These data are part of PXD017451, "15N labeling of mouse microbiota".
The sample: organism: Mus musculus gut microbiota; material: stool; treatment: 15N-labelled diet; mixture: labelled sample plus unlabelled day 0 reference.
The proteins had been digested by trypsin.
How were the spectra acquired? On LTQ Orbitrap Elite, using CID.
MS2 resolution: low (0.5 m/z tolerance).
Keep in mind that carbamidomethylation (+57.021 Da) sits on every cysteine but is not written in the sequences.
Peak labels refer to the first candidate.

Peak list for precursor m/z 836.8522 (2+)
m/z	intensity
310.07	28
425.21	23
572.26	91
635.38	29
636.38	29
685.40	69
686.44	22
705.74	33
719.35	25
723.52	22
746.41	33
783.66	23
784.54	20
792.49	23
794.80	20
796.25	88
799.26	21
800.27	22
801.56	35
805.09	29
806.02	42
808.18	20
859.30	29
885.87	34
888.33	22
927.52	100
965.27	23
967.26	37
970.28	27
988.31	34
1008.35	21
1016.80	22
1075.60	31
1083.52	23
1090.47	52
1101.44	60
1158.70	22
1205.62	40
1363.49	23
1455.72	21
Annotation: 310.07 y3 +GPH, 425.21 y4 +D, 572.26 y5 +F, 685.40 y6 +I, 927.52 y8 +IE, 1090.47 y9 +Y, 1205.62 y10 +D, 1455.72 y12 +SY, 746.41 b6, 859.30 b7 +I, 988.31 b8 +E, 1101.44 b9 +I, 1363.49 b11 +FD, 719.35 y12-H2O(2+), 970.28 b8-H2O, 1083.52 b9-H2O, 686.44 y6 iso1
Candidate: GCSYDYIEIFDGPH
Match confidence: near certain, 99%
Alternatives: nothing close
Modified residues: only the fixed ones
Elemental formula: C75H101N17O25S
Calculated monoisotopic mass: 1671.6875 Da
Share of listed intensity explained: 51%
Cleavages seen: 9 of 13
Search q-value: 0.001
Neutral mass: 1671.690 Da